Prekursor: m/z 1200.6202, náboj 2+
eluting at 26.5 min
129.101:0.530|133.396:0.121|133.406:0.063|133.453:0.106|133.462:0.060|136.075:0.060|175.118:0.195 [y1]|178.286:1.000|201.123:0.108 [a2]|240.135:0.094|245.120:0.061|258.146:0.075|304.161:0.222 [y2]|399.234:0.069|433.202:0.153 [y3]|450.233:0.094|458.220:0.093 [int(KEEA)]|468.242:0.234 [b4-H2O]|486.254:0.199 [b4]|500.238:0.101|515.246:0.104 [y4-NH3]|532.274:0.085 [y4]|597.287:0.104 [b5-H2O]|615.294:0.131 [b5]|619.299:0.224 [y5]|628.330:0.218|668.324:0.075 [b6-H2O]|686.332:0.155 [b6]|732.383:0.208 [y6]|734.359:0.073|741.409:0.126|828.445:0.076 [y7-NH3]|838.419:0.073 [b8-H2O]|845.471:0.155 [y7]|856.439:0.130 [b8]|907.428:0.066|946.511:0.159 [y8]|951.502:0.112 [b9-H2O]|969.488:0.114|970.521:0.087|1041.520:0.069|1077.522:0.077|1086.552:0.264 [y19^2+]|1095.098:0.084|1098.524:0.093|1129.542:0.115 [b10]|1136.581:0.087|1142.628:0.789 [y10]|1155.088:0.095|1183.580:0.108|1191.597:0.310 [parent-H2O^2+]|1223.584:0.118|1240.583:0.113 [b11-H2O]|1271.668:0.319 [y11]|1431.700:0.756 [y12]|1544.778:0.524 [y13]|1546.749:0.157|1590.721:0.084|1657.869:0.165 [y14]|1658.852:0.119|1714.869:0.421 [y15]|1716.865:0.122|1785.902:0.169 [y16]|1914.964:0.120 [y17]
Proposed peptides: {"EVKEEAGLLC[Carbamidomethyl]EPVTLLSVEER": "99%"}
Calculated monoisotopic mass: 2399.2254 Da; Precursor mass error: +0.2 ppm; Explained intensity: 62%; Cleavages seen: 17 of 20; From protein: 8-oxo-dGDP phosphatase NUDT18 (Nudt18, Q3U2V3); Neutral mass: 2399.226 Da; Order taken from the database: E1-V2, K3-E4, P12-V13

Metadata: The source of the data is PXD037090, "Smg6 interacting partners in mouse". Source species: Mus musculus. Protease used: trypsin. How were the spectra acquired? On LTQ Orbitrap Elite, using HCD.